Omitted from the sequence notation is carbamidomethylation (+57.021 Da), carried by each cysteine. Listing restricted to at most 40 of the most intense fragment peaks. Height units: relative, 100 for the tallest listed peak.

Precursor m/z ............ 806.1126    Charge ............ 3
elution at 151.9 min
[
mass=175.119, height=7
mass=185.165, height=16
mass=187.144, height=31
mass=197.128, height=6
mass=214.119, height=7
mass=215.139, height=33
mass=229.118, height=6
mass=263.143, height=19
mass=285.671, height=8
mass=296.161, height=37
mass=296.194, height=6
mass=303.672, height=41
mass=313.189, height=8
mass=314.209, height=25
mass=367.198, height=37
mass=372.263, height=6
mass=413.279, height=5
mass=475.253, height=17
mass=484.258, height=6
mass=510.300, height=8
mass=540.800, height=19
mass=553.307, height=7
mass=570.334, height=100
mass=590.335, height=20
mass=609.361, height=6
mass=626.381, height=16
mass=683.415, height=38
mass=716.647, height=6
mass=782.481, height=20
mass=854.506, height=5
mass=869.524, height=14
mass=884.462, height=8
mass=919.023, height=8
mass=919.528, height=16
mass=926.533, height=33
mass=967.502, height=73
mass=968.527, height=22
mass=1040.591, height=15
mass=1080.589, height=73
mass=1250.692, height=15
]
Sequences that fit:
  TLVVNVIDIFDFNGSVIPGLQR	high, 99%
Modifications: none; Formula: C111H178N28O32; Precursor error: -0.1 ppm; Backbone bonds with an ion: 12 of 21; Protein match: GTP-binding protein (SMU_1801c, Q8DSI4); Position in protein: 74-95; Measured neutral mass: 2415.316 Da
Fragment ions: {"570.33": "y5+", "683.42": "y6+", "926.53": "y9+", "215.14": "b2+", "187.14": "a2+", "314.21": "b3+", "782.48": "y7+", "626.38": "b6+", "1040.59": "y10+", "869.52": "y8+", "285.67": "y5++", "313.19": "internal VVN", "510.30": "b5-NH3+", "175.12": "y1+", "553.31": "y5-NH3+", "214.12": "internal VN", "197.13": "b2-H2O+", "296.19": "b3-H2O+", "609.36": "b6-NH3+", "229.12": "internal ID", "413.28": "b4+", "854.51": "b8+"}

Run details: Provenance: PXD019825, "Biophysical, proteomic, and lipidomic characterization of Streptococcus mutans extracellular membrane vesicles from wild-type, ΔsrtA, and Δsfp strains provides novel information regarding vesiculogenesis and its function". The sample analysed here came from Streptococcus mutans serotype C. Experimental condition: material: cytoplasmic membrane; medium: Terleckyj defined medium; genotype: wild type. The protease used was trypsin. Analysis was carried out on Q Exactive HF.